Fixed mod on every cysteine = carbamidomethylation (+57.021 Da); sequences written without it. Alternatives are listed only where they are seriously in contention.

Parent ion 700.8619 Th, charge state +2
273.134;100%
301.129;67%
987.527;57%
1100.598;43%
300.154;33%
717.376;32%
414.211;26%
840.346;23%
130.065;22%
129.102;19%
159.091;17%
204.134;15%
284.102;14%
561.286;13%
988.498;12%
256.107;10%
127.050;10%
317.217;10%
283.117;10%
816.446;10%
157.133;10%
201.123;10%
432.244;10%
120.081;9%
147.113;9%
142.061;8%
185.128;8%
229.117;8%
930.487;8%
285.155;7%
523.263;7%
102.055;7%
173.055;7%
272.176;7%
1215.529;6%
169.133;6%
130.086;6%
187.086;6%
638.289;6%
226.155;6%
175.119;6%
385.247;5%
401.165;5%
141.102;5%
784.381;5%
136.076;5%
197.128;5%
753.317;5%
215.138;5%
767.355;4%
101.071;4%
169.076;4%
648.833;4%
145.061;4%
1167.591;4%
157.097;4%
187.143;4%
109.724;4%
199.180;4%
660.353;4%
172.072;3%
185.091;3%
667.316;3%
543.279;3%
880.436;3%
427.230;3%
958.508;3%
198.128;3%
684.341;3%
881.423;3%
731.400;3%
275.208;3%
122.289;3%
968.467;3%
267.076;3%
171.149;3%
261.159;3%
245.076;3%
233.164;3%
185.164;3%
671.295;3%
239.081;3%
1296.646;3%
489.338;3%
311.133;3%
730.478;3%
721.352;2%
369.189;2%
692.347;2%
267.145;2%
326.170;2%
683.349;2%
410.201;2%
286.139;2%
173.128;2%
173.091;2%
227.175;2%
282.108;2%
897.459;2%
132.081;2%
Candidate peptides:
1. NWIGNVGVEN(+0.98)IGK	99%
Modifications: deamidation on N10
Molecular formula: C62H97N17O20
Explained intensity: 53%
Backbone bonds with an ion: 11 of 12
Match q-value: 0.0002
Precursor neutral mass: 1399.709 Da
Ion assignments: a2 = 273.134, b2 = 301.129, y11 = 1100.598, y7 = 717.376, b3 = 414.211, y1-H2O = 129.102, Imm-W = 159.091, y2 = 204.134, b2-NH3 = 284.102, y5 = 561.286, y3 = 317.217, b2-H2O = 283.117, y8 = 816.446, internal VE-CO = 201.123, y4 = 432.244, y1 = 147.113, internal VE = 229.117, y9 = 930.487, internal IGN = 285.155, Imm-E = 102.055, y1-NH3 = 130.086, internal GVEN(+0.98) = 401.165, internal VG = 157.097, y6 = 660.353, internal GN = 172.072, b6-NH3 = 667.316, y5-H2O = 543.279, b6 = 684.341, internal EN(+0.98) = 245.076, prec-NH3++ = 692.347, internal GVE = 286.139

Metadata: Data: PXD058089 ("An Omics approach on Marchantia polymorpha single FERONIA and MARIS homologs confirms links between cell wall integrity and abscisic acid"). The sample derives from Marchantia polymorpha. Sample conditions: run type: fraction series; material: thallus with rhizoids; pooled conditions: Tak-1, Tak-2, Mpfer-1, Mpmri-1; extract: strong cation exchange fractionation; fraction: SCX fraction 7. The peptides result from digestion with trypsin. MS2 spectra: HCD, acquired on Q Exactive Plus.